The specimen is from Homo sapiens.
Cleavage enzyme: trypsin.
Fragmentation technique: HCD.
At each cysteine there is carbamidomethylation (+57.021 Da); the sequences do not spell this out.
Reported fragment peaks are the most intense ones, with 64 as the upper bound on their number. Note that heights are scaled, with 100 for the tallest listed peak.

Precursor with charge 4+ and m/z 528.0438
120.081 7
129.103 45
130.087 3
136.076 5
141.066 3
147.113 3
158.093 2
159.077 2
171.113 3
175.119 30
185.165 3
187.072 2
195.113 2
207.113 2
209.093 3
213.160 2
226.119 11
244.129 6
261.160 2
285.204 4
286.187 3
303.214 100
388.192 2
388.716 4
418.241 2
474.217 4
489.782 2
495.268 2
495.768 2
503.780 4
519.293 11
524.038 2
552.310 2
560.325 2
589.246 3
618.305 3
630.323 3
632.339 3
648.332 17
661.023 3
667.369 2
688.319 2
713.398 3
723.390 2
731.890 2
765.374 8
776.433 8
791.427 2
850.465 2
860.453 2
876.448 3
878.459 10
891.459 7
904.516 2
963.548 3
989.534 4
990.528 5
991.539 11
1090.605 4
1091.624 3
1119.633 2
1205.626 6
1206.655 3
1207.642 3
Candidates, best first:
- KSGSRVMFLLVDKETDKR (prob. 99%)
Modifications: none
Formula: C91H157N27O28S
Monoisotopic mass: 2108.1412 Da
Precursor mass error: +2.3 ppm
Share of listed intensity explained: 60%
Backbone bonds with an ion: 10 of 17
Precursor neutral mass: 2108.146 Da
Fragment annotation: 303.214 is y2+, 175.119 is y1+, 648.332 is y5+, 519.293 is y4+, 776.433 is y6+, 891.459 is y7+, 120.081 is F immonium, 244.129 is internal-DK, 990.528 is y8+, 388.716 is y6++, 989.534 is b9-NH3+, 285.204 is y2-H2O+, 474.217 is internal-DKET, 503.780 is b9++, 286.187 is y2-NH3+, 876.448 is b8-NH3+, 185.165 is internal-LV-CO, 661.023 is y17+++, 630.323 is y5-H2O+, 495.768 is y8++, 1119.633 is b10+, 495.268 is b9-NH3++, 560.325 is b10++, 158.093 is y1-NH3+, 418.241 is y3+, 213.160 is internal-LV, 667.369 is b12++, 261.160 is internal-FL, 552.310 is y9++, 388.192 is internal-SGSR